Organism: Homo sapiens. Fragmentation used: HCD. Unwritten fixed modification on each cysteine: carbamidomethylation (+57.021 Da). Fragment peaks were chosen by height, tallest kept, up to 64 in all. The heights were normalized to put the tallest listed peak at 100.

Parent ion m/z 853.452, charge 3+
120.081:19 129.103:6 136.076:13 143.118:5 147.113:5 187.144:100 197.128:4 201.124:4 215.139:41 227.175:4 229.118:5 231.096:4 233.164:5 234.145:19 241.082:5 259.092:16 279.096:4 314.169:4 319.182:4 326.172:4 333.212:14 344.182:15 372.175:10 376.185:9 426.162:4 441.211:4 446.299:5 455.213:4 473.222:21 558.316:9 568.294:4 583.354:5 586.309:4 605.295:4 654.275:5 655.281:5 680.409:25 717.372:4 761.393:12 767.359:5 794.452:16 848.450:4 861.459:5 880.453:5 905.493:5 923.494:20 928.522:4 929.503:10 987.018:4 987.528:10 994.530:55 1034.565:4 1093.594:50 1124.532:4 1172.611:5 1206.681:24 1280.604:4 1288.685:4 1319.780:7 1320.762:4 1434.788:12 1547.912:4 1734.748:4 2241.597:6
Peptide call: TLEEIYDFLDLLVAENPHLVSK
Conf.: near certain
Mods: none
Chemical formula: C118H184N26O37
Calculated monoisotopic mass: 2557.3316 Da
Explained intensity: 84%
Neutral mass: 2557.334 Da
Stretches of unproven order: T1-L2, D7-L9
Fragment assignments: y1 (147.113); y2 (234.145); y3 (333.212); y4 (446.299); y5 (583.354); y6 (680.409); y7 (794.452); y8 (923.494); y9 (994.530); y10 (1093.594); y11 (1206.681); y12 (1319.780); y13 (1434.788); y16^2 (905.493); y17^2 (987.018); y20^2 (1172.611); b2 (215.139); b3 (344.182); b4 (473.222); b5 (586.309); b9 (1124.532); y1-H2O (129.103); y18-H2O^2 (1034.565); b2-H2O (197.128); b3-H2O (326.172); b4-H2O (455.213); b5-H2O (568.294); a2 (187.144); a5 (558.316); internal-LD-CO (201.124); internal-LL (227.175); internal-LD (229.118); internal-EE-CO (231.096); internal-EE-H2O (241.082); internal-EE (259.092); internal-YD (279.096); internal-LEE (372.175); internal-DFL (376.185); imm(F) (120.081); imm(Y) (136.076); y17^2+i (987.528)